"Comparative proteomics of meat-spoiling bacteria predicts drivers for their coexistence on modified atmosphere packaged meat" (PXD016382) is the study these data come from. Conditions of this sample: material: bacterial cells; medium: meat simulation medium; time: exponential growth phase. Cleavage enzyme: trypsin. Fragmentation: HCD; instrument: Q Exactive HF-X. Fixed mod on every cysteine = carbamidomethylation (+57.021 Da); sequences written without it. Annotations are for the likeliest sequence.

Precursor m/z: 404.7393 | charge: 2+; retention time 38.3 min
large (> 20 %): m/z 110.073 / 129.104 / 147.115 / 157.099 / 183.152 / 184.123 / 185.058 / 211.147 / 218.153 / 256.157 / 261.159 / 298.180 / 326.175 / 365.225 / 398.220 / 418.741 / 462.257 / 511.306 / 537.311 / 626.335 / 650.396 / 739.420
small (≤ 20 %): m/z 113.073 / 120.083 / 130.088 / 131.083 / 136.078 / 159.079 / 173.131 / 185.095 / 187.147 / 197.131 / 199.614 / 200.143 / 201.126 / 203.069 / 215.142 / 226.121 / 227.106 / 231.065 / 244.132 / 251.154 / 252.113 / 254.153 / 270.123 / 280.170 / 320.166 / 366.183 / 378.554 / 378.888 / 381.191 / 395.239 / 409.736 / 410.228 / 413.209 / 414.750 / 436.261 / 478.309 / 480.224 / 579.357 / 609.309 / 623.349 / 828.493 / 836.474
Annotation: imm(F) (120.08) | y1-H2O (129.10) | y1-NH3 (130.09) | a2 (131.08) | y1 (147.12) | b2 (159.08) | y2-H2O (200.14) | y2-NH3 (201.13) | y2 (218.15) | b3-H2O (254.15) | internal TAF (320.17) | y3 (365.23) | y4 (436.26) | y5 (537.31) | y6 (650.40)
Interpretation: GTLTAFAK, 0.99
PTMs: none; Theoretical neutral mass: 807.4491 Da; Error: +18.5 ppm; Share of listed intensity explained: 25%; Species: Brochothrix thermosphacta; Residues the ladder does not order: G1-T2